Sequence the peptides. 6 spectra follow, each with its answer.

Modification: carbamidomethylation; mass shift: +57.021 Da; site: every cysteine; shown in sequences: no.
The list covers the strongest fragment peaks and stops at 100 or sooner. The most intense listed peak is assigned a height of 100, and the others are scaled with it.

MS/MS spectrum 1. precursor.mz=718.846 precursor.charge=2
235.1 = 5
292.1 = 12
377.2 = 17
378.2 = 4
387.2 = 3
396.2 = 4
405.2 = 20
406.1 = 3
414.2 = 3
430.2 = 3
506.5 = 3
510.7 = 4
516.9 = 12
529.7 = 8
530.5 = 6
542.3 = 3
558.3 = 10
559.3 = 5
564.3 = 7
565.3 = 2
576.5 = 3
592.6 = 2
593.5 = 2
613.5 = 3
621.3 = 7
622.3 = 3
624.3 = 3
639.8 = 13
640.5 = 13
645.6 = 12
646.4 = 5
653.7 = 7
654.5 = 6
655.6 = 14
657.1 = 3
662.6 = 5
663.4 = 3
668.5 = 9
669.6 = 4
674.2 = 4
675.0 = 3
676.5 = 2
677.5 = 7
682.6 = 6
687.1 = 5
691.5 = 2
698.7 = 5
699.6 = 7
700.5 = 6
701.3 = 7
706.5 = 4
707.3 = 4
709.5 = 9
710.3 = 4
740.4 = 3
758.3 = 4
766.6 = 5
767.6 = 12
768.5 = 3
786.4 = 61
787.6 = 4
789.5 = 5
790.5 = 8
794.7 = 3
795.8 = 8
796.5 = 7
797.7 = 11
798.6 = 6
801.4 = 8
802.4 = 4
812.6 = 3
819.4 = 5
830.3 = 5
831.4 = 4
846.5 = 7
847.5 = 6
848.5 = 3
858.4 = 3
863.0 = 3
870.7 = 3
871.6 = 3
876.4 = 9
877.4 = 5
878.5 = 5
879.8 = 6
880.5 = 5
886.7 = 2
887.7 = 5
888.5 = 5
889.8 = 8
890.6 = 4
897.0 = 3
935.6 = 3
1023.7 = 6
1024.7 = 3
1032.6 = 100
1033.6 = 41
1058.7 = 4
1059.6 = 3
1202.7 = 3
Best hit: SM[+15.9949]GLPGPETNVYR [firm, 99%]
Intensity explained: 30%
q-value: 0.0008
Source protein: PUA domain-containing protein (CHLRE_16g649400v5, A0A2K3CSS2)
Protein's organism: Chlamydomonas reinhardtii
Ions assigned: y7+ 878.5, y8+ 935.6, y9+ 1032.6, y9++ 516.9, y11+ 1202.7, b2+ 235.1, b3+ 292.1, b4+ 405.2, b4-H2O+ 387.2, a4+ 377.2, b4+ iso1 406.1, y9+ iso1 1033.6

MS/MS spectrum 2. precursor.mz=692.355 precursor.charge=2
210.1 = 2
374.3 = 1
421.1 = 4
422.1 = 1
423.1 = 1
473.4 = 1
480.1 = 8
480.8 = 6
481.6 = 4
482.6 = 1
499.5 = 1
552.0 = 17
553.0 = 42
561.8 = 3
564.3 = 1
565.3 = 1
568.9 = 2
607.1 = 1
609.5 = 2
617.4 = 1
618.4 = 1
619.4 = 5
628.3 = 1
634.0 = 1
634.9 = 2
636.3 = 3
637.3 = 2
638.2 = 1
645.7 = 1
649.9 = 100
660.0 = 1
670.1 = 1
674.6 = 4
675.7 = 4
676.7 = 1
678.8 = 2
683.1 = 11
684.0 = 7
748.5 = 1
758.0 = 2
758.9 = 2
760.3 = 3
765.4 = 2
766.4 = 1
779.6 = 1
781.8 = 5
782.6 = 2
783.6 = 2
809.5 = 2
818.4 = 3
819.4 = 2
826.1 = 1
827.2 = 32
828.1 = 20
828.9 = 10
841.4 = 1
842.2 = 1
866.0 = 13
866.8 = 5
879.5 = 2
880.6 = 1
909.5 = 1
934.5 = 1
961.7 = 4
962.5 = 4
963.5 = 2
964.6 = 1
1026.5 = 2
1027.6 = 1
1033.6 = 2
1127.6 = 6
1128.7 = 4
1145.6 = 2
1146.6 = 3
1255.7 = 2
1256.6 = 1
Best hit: KQTFNEYVQAR [good, 90%]
Intensity explained: 8%
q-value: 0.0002
Source protein: Uncharacterized protein (CHLRE_07g351000v5, A0A2K3DLB1)
Protein's organism: Chlamydomonas reinhardtii
Ions assigned: y5+ 636.3, y7+ 879.5, y9+ 1127.6, y10+ 1255.7, prec-H2O++ 683.1, y5+ iso1 637.3, y7+ iso1 880.6, y9+ iso1 1128.7, y10+ iso1 1256.6

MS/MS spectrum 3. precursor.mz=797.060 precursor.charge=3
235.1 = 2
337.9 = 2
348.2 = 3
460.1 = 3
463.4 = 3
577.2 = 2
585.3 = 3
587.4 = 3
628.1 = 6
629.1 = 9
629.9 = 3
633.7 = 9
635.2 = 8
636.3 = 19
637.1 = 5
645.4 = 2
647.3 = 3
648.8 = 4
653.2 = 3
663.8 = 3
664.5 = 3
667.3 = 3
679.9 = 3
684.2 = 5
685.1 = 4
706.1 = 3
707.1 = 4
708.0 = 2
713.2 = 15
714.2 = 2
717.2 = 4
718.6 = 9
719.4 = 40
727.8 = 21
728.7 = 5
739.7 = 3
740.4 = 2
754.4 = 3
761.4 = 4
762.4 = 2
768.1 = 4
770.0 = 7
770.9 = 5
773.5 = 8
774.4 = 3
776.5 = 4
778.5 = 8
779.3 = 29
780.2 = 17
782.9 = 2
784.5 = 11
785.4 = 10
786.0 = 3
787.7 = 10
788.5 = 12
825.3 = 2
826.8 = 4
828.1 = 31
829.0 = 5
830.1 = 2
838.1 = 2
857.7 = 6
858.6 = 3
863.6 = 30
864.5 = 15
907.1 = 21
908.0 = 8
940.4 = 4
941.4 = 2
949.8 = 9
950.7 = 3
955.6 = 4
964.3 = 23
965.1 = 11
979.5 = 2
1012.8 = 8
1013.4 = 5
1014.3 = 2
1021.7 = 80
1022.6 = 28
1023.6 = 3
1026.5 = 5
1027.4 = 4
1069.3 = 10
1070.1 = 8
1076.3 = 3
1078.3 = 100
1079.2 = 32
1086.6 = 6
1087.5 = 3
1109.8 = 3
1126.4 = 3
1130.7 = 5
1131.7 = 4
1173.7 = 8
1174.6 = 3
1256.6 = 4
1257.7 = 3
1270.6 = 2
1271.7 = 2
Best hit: AYLDNSASLSASTTSYDTPLRR [good, 90%]
Intensity explained: 45%
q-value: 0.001
Source protein: Enhancer of polycomb-like protein (CHLRE_03g196400v5, A0A2K3DYQ1)
Protein's organism: Chlamydomonas reinhardtii
Ions assigned: y13++ 727.8, y14++ 784.5, y15++ 828.1, y16++ 863.6, y17++ 907.1, y18++ 964.3, y19++ 1021.7, y20++ 1078.3, y20+++ 719.4, b2+ 235.1, b3+ 348.2, b5+ 577.2, y19-H2O++ 1012.8, y20-H2O++ 1069.3, a6+ 636.3

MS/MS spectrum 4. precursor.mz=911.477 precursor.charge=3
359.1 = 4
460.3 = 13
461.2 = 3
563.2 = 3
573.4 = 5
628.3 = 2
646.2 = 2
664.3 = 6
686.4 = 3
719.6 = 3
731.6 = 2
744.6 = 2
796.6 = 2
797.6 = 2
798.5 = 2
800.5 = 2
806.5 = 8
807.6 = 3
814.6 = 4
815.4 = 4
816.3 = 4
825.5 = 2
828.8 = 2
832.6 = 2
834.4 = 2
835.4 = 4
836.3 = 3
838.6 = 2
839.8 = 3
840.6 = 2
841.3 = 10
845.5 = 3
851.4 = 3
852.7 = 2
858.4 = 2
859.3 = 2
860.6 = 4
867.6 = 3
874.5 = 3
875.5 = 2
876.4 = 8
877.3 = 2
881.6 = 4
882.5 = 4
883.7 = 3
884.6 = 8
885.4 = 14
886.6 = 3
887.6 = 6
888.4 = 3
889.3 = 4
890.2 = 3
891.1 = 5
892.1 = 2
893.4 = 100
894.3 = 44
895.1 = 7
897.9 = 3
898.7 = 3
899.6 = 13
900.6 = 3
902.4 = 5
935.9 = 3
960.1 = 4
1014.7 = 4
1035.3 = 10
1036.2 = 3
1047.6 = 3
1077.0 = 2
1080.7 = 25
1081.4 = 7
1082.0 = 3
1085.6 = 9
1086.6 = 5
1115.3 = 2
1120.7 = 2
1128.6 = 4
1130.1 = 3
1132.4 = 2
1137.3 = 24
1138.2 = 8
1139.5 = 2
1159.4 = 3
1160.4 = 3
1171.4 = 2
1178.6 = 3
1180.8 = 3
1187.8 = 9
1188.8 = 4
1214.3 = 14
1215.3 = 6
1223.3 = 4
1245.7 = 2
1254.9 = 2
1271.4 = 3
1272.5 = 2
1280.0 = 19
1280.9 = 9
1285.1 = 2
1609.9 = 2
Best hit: TDAGAFTPGTAETAGLSVAEAQLLTAIR [firm, 99%]
Intensity explained: 29%
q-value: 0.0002
Source protein: Uncharacterized protein (CHLRE_14g631100v5, A0A2K3CYQ1)
Protein's organism: Chlamydomonas reinhardtii
Ions assigned: y3+ 359.1, y4+ 460.3, y5+ 573.4, y6+ 686.4, y7+ 814.6, y8+ 885.4, y9+ 1014.7, y21++ 1035.3, b6+ 563.2, b7+ 664.3, b23++ 1080.7, b24++ 1137.3, b25++ 1187.8, b27++ 1280.0, y10+ or y22++ 1085.6, b26-H2O++ or y25-H2O++ 1214.3, y4+ iso1 461.2, y8+ iso1 886.6

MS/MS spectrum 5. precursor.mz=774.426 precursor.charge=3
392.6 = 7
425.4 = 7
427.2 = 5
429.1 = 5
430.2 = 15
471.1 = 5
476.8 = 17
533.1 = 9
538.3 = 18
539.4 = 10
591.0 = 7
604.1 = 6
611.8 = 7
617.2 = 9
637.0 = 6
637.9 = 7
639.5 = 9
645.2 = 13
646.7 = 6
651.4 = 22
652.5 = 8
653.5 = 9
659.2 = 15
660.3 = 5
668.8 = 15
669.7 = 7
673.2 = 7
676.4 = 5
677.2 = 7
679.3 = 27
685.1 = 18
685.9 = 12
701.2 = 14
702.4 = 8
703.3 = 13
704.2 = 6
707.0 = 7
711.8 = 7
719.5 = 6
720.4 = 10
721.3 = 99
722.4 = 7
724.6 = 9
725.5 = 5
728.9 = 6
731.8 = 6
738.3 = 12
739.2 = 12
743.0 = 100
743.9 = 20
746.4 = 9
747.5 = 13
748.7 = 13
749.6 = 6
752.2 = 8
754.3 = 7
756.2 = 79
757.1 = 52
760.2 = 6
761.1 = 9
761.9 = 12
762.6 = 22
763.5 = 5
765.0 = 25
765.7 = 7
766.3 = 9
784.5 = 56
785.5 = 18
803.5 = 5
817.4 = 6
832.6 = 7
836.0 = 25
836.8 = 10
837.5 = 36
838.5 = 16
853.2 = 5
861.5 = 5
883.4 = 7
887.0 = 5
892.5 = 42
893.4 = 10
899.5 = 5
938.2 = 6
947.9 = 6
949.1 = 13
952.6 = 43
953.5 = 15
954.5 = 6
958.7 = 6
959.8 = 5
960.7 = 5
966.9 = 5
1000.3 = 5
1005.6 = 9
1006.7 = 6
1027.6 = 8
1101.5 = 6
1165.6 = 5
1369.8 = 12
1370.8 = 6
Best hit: VLVLILDAPACGM[+15.9949]PAPASVPSVK [good, 90%]
Intensity explained: 36%
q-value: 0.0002
Source protein: Peptidase M11 gametolysin domain-containing protein (CHLRE_09g388350v5, A0A2K3DDN6)
Protein's organism: Chlamydomonas reinhardtii
Ions assigned: y4+ 430.2, y8+ 784.5, y10+ 952.6, y10++ 476.8, y13++ 659.2, y15++ 743.0, y17++ 836.0, y18++ 892.5, y19++ 949.1, b4+ 425.4, b5+ 538.3, b6+ 651.4, b8+ 837.5, b11+ 1165.6, b12++ 611.8, b13+ 1369.8, b7+ or y8-H2O+ 766.3, b10+ or y20++ 1005.6, b6+ iso1 652.5, y8+ iso1 785.5, y10+ iso1 953.5, b13+ iso1 1370.8

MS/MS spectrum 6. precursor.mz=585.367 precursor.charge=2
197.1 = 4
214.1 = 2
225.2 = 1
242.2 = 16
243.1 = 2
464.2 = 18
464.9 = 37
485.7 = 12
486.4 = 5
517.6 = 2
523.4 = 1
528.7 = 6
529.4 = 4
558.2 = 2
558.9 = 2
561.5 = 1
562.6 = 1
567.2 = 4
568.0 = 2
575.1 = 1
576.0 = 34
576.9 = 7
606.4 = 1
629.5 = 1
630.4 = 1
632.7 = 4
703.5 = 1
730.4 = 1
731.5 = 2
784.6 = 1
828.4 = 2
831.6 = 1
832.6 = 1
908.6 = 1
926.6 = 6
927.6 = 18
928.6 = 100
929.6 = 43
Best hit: IKPGAAAISLTK [firm, 99%]
Intensity explained: 67%
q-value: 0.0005
Source protein: Glycerol-3-phosphate dehydrogenase [NAD(+)] (CHLRE_10g421700v5, A0A2K3D977)
Protein's organism: Chlamydomonas reinhardtii
Ions assigned: y6+ 632.7, y10+ 928.6, y10++ 464.9, b2+ 242.2, a2+ 214.1, prec-H2O++ 576.0, y10+ iso1 929.6

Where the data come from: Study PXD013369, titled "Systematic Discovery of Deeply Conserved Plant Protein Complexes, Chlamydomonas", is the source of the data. The material is from Chlamydomonas reinhardtii. The peptides come from proteins digested with trypsin. Fragment masses are of low resolution, good to about 0.5 m/z.